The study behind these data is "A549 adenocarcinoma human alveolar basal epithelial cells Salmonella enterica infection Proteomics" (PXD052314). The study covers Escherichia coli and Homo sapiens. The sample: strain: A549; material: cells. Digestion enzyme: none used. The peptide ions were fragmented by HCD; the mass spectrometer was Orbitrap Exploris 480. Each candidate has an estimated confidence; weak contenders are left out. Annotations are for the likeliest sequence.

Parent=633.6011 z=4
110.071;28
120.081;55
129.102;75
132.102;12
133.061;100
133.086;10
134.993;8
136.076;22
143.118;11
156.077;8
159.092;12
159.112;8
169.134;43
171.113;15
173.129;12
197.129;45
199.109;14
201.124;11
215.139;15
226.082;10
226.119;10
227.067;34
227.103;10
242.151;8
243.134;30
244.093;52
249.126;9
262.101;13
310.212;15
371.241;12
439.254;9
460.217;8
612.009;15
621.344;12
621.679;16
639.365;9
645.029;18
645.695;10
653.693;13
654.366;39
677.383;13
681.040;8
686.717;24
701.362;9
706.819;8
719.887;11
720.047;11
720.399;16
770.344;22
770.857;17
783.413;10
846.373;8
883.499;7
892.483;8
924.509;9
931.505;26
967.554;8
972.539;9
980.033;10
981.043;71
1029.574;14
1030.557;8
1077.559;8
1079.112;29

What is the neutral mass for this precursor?
Using (m/z − 1.00728) × 4, the mass is 2530.375 Da.

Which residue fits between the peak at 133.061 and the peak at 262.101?
The step is 129.040; glutamate (E) has residue mass 129.043 and matches it.

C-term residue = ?
N = asparagine.

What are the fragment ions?
133.06 [y1 +N], 262.10 [y2 +E], 645.70 [y16^3], 371.24 [b3 +KNK], 783.41 [b6 +PEW], 1077.56 [b8 +FF], 931.51 [b15^2], 621.34 [b15^3], 981.04 [b16^2 +V], 654.37 [b16^3], 1029.57 [b17^2 +P], 686.72 [b17^3], 1079.11 [b18^2 +V], 244.09 [y2-18], 226.12 [b2-17], 972.54 [b16-17^2], 143.12 [GL-28 internal], 169.13 [VP-28 internal], 171.11 [GL internal], 197.13 [VP internal], 199.11 [PE-28 internal], 215.14 [LE-28 internal], 227.10 [PE internal], 243.13 [LE internal], 310.21 [LVP internal], 439.25 [PVLE internal], 120.08 [imm(F)], 159.09 [imm(W)], 621.68 [b15^3+i]

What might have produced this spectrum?
KNKPEWFFKKNPFGLVPVLEN (99%)

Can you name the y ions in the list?
y1, y2 and y16.

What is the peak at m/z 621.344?
The identity of the m/z 621.344 peak is b15^3: the first 15 residues (KNKPEWFFKKNPFGL), charge 3+.

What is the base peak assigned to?
What appears at m/z 133.061 is y1, namely the last residue (N), charge 1+.